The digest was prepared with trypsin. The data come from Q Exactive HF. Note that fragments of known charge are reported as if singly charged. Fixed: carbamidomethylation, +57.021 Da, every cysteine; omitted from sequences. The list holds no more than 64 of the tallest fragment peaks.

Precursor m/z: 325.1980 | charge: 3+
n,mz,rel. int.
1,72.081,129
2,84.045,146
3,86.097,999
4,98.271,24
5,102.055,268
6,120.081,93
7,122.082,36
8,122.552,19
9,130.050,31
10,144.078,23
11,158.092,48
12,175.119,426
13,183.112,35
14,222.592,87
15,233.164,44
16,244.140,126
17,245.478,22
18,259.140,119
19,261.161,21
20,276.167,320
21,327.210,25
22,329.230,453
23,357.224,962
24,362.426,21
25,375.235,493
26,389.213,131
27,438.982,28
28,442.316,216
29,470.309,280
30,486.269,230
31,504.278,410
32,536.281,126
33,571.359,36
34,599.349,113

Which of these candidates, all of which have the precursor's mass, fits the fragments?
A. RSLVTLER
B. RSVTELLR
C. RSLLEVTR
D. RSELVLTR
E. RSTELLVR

C, that is, RSLLEVTR. b and y ions matched in the spectrum: 3 for A, 2 for B, 8 for C, 4 for D and 2 for E.

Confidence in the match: confident, 99%
Fragment assignments: imm V at 72.08; imm E-H2O at 84.05; imm L/I at 86.10; imm E at 102.06; y1-NH3 at 158.09; y1 at 175.12; b2 at 244.14; y2-NH3 at 259.14; y2 at 276.17; a3 at 329.23; b3 at 357.22; y3 at 375.24; a4 at 442.32; b4 at 470.31; y4-H2O at 486.27; y4 at 504.28; a5 at 571.36; b5 at 599.35